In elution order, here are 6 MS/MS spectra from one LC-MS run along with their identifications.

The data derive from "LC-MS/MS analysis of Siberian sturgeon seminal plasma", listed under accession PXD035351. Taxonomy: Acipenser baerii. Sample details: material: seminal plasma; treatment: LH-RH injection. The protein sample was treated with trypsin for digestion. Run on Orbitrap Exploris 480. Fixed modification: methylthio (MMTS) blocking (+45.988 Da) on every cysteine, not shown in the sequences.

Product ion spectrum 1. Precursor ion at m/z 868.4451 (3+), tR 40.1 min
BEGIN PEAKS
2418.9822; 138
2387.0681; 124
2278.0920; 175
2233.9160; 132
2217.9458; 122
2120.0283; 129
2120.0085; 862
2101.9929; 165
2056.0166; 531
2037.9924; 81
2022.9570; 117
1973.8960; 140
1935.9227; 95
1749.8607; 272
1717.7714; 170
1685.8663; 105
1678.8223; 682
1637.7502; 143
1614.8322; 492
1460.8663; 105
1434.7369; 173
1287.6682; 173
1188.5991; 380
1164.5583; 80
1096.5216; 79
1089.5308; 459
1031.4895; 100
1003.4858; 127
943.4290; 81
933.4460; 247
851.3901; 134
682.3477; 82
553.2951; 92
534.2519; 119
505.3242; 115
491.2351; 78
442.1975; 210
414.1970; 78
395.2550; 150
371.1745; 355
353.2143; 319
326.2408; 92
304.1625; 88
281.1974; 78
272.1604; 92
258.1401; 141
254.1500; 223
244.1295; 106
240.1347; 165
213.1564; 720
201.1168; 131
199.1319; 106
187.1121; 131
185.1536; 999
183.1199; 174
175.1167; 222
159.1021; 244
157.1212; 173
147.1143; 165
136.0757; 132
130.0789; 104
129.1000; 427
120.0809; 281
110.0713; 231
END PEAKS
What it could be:
#1 VIISAPSADAPM(+15.99)FVVGVNHEKYDK | 98%
Precursor neutral mass: 2602.313 Da
Ion assignments:
- y1+, 147.11
- y4+, 553.30
- y7+, 933.45
- y9+, 1089.53
- y10+, 1188.60
- y11+, 1287.67
- y12+, 1434.74
- y14+, 1678.82
- y15+, 1749.86
- y17+, 1935.92
- y18+, 2022.96
- y19+, 2120.01
- y21+, 2278.09
- b2+, 213.16
- b3+, 326.24
- y2-H2O+, 244.13
- y14-CH4SO+, 1614.83
- y15-CH4SO+, 1685.87
- y19-CH4SO+, 2056.02
- y19-H2O+, 2101.99
- int(ISA-H2O), 254.15
- int(ISA), 272.16
- int(PM(+15.99)FV), 491.24
- immonium H, 110.07
- immonium F, 120.08
- immonium Y, 136.08

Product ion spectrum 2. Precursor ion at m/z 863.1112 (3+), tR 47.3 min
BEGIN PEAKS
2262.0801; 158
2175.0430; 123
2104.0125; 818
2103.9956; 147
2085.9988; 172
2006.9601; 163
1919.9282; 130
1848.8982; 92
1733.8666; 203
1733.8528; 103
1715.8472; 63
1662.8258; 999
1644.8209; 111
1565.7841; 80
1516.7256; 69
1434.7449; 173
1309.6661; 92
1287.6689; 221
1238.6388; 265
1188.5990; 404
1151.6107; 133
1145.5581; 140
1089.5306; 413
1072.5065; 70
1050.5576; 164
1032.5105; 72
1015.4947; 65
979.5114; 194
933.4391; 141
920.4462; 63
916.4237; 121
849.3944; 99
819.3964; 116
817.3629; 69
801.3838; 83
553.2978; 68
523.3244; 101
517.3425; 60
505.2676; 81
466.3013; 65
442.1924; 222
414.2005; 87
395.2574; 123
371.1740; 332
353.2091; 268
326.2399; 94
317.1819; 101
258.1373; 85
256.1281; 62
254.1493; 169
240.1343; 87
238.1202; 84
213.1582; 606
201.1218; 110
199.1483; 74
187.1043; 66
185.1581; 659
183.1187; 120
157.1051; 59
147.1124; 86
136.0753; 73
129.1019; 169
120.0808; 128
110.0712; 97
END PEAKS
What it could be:
#1 VIISAPSADAPMFVVGVNHEKYDK | 99%
Precursor neutral mass: 2586.312 Da
Ion assignments:
- y1+, 147.11
- y4+, 553.30
- y6+, 819.40
- y7+, 933.44
- y8+, 1032.51
- y9+, 1089.53
- y10+, 1188.60
- y11+, 1287.67
- y12+, 1434.74
- y13+, 1565.78
- y14+, 1662.83
- y15+, 1733.87
- y16+, 1848.90
- y17+, 1919.93
- y18+, 2006.96
- y19+, 2104.01
- y20+, 2175.04
- y21+, 2262.08
- b2+, 213.16
- b3+, 326.24
- y1-H2O+, 129.10
- y6-H2O+, 801.38
- y7-NH3+, 916.42
- y9-NH3+, 1072.51
- y14-H2O+, 1644.82
- y15-H2O+, 1715.85
- y19-H2O+, 2086.00
- b5-H2O+, 466.30
- int(SAP-H2O), 238.12
- int(SAP), 256.13
- int(PSADA), 442.19
- immonium H, 110.07
- immonium F, 120.08
- immonium Y, 136.08
Likely co-fragmented peptide: ISESASTATQYAVELR, charge 2, m/z 863.44; its peaks: b2+ 201.12, y9+ 1050.56, y10+ 1151.61, y11+ 1238.64, y12+ 1309.67

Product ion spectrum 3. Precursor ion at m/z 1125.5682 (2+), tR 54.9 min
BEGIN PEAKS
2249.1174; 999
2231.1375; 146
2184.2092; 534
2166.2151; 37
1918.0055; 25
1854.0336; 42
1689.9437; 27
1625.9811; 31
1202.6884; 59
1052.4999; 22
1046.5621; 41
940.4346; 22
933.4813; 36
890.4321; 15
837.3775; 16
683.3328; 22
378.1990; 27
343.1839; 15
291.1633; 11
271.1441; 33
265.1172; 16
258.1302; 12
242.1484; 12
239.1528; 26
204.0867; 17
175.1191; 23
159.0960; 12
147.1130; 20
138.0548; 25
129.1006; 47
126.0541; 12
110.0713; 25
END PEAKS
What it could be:
#1 WRYPSLSIHGIEGAFSASGSK | 90%
Precursor neutral mass: 2249.122 Da
Ion assignments:
- y1+, 147.11
- y3+, 291.16
- y4+, 378.20
- y7+, 683.33
- y10+, 940.43
- b2+, 343.18
- b20++, 1052.50
- y1-H2O+, 129.10
- immonium H, 110.07

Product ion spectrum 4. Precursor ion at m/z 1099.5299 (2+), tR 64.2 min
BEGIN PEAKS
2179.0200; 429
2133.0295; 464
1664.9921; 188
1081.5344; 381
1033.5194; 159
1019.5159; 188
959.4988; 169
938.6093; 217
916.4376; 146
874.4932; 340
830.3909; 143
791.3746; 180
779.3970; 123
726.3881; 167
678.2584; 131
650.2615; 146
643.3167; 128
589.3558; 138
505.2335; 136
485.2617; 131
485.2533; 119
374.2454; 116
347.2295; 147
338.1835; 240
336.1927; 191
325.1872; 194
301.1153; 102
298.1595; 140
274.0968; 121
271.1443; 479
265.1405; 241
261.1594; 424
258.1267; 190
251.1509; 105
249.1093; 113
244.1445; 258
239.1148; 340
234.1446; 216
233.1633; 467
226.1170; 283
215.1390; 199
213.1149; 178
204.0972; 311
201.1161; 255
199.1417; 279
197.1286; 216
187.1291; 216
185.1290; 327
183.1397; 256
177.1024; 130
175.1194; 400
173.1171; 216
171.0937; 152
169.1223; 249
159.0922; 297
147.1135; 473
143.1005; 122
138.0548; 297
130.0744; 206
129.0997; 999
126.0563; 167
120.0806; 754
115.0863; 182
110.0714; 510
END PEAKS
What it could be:
#1 FIIEGM(+15.99)EETGSNGLDELISK | 90%
Precursor neutral mass: 2197.045 Da
Ion assignments:
- y1+, 147.11
- y2+, 234.14
- y3+, 347.23
- y5+, 589.36
- y8+, 874.49
- b2+, 261.16
- b3+, 374.25
- a2+, 233.16
- immonium F, 120.08

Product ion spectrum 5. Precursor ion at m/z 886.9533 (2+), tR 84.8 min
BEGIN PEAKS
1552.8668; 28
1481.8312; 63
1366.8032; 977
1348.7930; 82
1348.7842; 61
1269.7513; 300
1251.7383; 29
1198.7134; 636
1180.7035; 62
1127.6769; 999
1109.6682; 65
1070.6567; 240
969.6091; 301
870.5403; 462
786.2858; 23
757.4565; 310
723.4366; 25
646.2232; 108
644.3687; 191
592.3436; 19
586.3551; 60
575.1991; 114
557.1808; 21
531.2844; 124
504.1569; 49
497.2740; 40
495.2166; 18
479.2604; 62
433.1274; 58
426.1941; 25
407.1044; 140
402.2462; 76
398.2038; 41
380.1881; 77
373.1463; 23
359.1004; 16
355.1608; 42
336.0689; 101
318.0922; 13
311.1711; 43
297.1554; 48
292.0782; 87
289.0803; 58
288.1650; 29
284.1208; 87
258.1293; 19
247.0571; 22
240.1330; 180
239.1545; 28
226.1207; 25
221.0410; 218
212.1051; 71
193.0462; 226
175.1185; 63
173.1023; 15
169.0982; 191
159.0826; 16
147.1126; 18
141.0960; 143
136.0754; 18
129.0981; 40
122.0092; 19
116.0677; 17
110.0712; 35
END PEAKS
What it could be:
#1 ACADPAAGTVILLENLR | 99%
Precursor neutral mass: 1771.892 Da
Ion assignments:
- y1+, 175.12
- y3+, 402.25
- y4+, 531.28
- y5+, 644.37
- y6+, 757.46
- y7+, 870.54
- y8+, 969.61
- y9+, 1070.66
- y10+, 1127.68
- y11+, 1198.71
- y12+, 1269.75
- y13+, 1366.80
- y14+, 1481.83
- y15+, 1552.87
- b2+, 221.04
- b3+, 292.08
- b4+, 407.10
- b5+, 504.16
- b6+, 575.20
- y10-H2O+, 1109.67
- y11-H2O+, 1180.70
- y12-H2O+, 1251.74
- y13-H2O+, 1348.79
- b6-H2O+, 557.18
- b9-H2O+, 786.29
- a2+, 193.05
- int(PA), 169.10
- int(PAA), 240.13
- int(PAAG), 297.16
- int(CAD), 336.07
- int(ADPA), 355.16
- int(PAAGT), 398.20
- int(PAAGTV), 497.27

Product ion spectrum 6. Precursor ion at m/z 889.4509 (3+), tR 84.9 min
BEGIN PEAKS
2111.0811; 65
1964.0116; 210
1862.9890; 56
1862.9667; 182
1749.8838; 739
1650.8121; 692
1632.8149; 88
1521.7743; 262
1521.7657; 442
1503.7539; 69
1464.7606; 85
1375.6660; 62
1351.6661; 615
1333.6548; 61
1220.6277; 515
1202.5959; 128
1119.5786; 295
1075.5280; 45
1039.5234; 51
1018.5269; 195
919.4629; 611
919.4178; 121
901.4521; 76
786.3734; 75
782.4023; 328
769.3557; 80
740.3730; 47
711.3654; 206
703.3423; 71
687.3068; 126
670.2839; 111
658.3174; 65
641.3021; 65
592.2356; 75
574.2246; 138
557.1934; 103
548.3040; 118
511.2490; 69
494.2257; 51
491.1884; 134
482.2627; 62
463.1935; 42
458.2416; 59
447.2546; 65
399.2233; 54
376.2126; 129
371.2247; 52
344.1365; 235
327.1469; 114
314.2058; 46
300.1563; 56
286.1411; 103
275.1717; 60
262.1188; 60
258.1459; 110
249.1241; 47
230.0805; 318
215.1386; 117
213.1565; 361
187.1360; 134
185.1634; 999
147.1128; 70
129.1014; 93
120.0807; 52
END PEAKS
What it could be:
#1 VINDNFTIVEGLMTTVHAYTATQK | 99%
Precursor neutral mass: 2665.331 Da
Ion assignments:
- y1+, 147.11
- y2+, 275.17
- y4+, 447.25
- y5+, 548.30
- y6+, 711.37
- y7+, 782.40
- y8+, 919.46
- y9+, 1018.53
- y10+, 1119.58
- y11+, 1220.63
- y12+, 1351.67
- y13+, 1464.76
- y14+, 1521.77
- y15+, 1650.81
- y16+, 1749.88
- y17+, 1862.97
- y18+, 1964.01
- y19+, 2111.08
- b2+, 213.16
- b6+, 703.34
- b11+, 1202.60
- y1-H2O+, 129.10
- y2-NH3+, 258.15
- y8-H2O+, 901.45
- y12-H2O+, 1333.65
- y14-H2O+, 1503.75
- y15-H2O+, 1632.81
- b7-H2O+, 786.37
- a2+, 185.16
- int(TI), 215.14
- int(FT), 249.12
- int(NF), 262.12
- int(VEG), 286.14
- int(EGL), 300.16
- int(TIV), 314.21
- int(IVEG), 399.22
- int(NDNF), 491.19
- immonium F, 120.08